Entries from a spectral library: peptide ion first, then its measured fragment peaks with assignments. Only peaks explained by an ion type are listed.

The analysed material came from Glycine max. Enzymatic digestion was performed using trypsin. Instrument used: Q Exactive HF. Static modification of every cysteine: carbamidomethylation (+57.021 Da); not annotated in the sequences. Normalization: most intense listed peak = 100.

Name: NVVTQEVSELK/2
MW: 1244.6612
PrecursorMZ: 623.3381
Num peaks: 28
86.097 31 Imm-L/I
87.056 3 a1
101.071 5 Imm-Q
102.055 3 Imm-E
129.102 15 y1-18
130.086 7 y1-17
147.113 11 y1
173.128 14 internal VT-28
183.112 5 internal VT-18
186.124 100 a2
199.071 2 internal SE-18
201.123 11 internal VT
214.118 47 b2
217.082 2 internal SE
230.113 5 internal TQ
258.108 4 internal QE
260.197 10 y2
313.186 9 b3
359.156 6 internal TQE
371.229 2 y3-18
458.222 8 internal VTQE
476.271 14 y4
575.339 6 y5
704.378 6 y6
815.408 4 y7-17
832.436 5 y7
933.487 20 y8
1032.555 19 y9
Est. probability: 99%

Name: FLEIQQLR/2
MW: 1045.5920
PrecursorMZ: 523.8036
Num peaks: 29
84.045 3 Imm-E-18
86.097 64 Imm-L/I
101.071 4 Imm-Q
102.055 3 Imm-E
120.081 100 Imm-F
158.092 3 y1-17
175.119 12 y1
215.139 6 internal LE-28
233.165 58 a2
242.150 2 internal IQ
243.133 6 internal LE
257.125 2 internal QQ
261.159 20 b2
271.176 2 y2-17
288.203 4 y2
353.182 3 internal EIQ-18
370.210 1 internal IQQ
371.191 1 internal EIQ
390.203 4 b3
399.234 2 y3-17
416.261 7 y3
499.250 1 internal EIQQ
527.296 2 y4-17
544.320 17 y4
657.404 22 y5
768.438 5 y6-18
769.426 2 y6-17
786.445 50 y6
899.528 6 y7
Est. probability: 99%

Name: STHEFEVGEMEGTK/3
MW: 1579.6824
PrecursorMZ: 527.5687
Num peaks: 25
110.072 45 Imm-H
120.081 100 Imm-F
129.102 50 y1-18
130.086 27 y1-17
141.065 13 internal GT-18
147.113 45 y1
159.076 19 internal GT
187.072 20 internal GE
248.160 18 y2
261.091 12 internal EM
267.109 14 internal HE
305.182 54 y3
318.113 7 internal GEM
326.146 23 b3
416.215 16 y4-18
434.224 28 y4
455.189 56 b4
543.223 6 internal HEFE
565.265 48 y5
574.265 7 a5
602.258 33 b5
694.311 15 y6
703.303 6 a6
731.296 52 b6
751.327 82 y7
Est. probability: 99%